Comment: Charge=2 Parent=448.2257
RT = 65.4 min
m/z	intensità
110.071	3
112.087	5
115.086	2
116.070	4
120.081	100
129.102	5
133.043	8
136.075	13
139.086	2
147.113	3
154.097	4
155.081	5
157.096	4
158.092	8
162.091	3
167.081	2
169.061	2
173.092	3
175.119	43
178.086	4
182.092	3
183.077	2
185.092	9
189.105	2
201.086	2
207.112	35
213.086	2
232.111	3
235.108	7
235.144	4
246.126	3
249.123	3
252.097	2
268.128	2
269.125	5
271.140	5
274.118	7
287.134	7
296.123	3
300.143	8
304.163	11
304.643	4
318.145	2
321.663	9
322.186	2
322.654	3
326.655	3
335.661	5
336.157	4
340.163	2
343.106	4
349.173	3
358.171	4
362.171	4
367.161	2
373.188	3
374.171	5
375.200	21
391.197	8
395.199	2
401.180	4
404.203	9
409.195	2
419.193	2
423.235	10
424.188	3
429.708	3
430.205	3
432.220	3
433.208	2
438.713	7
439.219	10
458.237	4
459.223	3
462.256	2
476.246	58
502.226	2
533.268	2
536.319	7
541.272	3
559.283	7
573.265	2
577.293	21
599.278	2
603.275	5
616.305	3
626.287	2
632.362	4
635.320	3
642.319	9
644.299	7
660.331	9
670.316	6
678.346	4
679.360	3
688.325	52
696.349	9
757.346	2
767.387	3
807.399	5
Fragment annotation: {"y1 +R": 175.119, "y2 +F": 322.186, "y3 +T": 423.235, "y4 +L": 536.319, "y5 +C(+57.02)": 696.349, "y6 +A": 767.387, "y1-NH3": 158.092, "y5-NH3(2+)": 340.163, "b2-H2O": 182.092, "b2-NH3": 183.077, "b3-NH3": 343.106, "parent-H2O(2+)": 439.219, "imm. R-NH3": 112.087, "imm. F": 120.081, "imm. C(cam)": 133.043}
Peptide: QAC(+57.02)LTFR, probability 99%
PTMs: carbamidomethylation on C3 | Mass error: -1.5 ppm | Matched intensity: 30% | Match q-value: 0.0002 | Protein match: 2-aminoethanethiol dioxygenase (Ado, Q6PDY2) | Protein's organism: Mus musculus | Neutral mass: 894.437 Da | Residues whose order the peaks leave open: none

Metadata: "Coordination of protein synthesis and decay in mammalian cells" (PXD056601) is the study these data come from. The origin of the sample is Mus musculus. FASP digestion (TCEP reduction, iodoacetamide alkylation, trypsin/LysC), C18 StageTip desalting; nanoLC on 50 cm C18 column, 150 min gradient, Orbitrap Exploris 480, data-dependent HCD acquisition, label-free quantification. The protease here was trypsin. Which instrument and fragmentation? Orbitrap Exploris 480 and HCD.